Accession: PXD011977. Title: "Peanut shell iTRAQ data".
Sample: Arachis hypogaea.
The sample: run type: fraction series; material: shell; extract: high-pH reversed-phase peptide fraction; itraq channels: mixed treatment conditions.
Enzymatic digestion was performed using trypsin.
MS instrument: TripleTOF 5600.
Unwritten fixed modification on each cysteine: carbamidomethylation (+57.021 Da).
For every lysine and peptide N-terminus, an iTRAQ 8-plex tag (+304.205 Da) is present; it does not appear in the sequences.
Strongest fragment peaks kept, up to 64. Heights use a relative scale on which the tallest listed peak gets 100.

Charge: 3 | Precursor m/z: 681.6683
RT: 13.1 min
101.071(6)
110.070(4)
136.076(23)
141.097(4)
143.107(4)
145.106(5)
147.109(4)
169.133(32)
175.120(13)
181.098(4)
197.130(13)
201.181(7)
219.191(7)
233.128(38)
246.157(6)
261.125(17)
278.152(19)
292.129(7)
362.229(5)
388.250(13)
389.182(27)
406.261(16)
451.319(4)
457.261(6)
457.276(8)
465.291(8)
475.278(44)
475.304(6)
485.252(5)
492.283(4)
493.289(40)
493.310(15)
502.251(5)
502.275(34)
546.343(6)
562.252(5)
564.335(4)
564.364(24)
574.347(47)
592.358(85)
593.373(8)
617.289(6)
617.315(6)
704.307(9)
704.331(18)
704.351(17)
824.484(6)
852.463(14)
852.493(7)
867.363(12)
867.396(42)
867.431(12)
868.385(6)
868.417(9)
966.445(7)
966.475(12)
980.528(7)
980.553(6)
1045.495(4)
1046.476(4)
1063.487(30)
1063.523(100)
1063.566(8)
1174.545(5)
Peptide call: TSVPYQPVYSDQQAR
Reliability: almost certain
Close rivals: nothing close
Elemental formula: C83[13C]7H139N24[15N]O29 | Calculated monoisotopic mass: 2042.0376 Da | Mass error: -26.7 ppm | Share of listed intensity explained: 73% | Bonds covered: 12 of 14 | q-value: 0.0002 | Protein match: Aconitase/3-isopropylmalate dehydratase large subunit alpha/beta/alpha domain-containing protein (Ahy_A08g041269, A0A445C252) | Protein's organism: Arachis hypogaea | Order not fixed by the main ion series: P4-Y5
Matched peaks: immonium Q = 101.071 | immonium Y = 136.076 | internal-VP-CO = 169.133 | y1 = 175.120 | internal-VP = 197.130 | internal-PY-CO = 233.128 | y2 = 246.157 | internal-PY = 261.125 | internal-YQ = 292.129 | internal-PYQ = 389.182 | b1 = 406.261 | a2 = 465.291 | b2-H2O = 475.278 | y4-NH3 = 485.252 | b2 = 493.289 | y4 = 502.275 | internal-PVYSD = 562.252 | a3 = 564.364 | b3-H2O = 574.347 | b3 = 592.358 | y5 = 617.289 | y6 = 704.331 | a5 = 824.484 | b5 = 852.463 | y7 = 867.396 | y7 13C = 868.385 | y8 = 966.475 | b6 = 980.528 | y9-H2O = 1045.495 | y9-NH3 = 1046.476 | y9 = 1063.523 | y10-NH3 = 1174.545